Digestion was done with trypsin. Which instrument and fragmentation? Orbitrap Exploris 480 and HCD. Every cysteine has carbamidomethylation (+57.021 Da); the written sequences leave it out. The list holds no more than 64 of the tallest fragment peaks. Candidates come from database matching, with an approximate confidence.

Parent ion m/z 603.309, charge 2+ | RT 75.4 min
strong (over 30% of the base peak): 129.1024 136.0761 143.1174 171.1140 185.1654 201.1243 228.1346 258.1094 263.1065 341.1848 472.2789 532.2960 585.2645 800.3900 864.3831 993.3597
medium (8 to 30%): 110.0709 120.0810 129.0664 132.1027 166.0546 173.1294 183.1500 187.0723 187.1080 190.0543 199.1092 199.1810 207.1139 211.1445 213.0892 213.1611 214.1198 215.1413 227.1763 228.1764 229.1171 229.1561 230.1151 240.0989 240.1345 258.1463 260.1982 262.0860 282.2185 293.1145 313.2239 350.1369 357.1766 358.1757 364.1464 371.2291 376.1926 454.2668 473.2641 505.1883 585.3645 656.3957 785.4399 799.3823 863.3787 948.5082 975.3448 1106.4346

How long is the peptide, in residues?
Residue count: 11.

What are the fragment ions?
129.0664 -> b2+, 132.1027 -> y1+, 136.0761 -> immonium Y, 230.1151 -> a3+, 240.0989 -> b3-H2O+, 258.1094 -> b3+, 260.1982 -> y2+, 341.1848 -> int(PDK), 350.1369 -> int(GEY), 454.2668 -> y4-H2O+, 472.2789 -> y4+, 585.3645 -> y5+, 656.3957 -> y6+, 785.4399 -> y7+, 948.5082 -> y8+

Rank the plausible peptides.
AGEYEALPDKL (99%)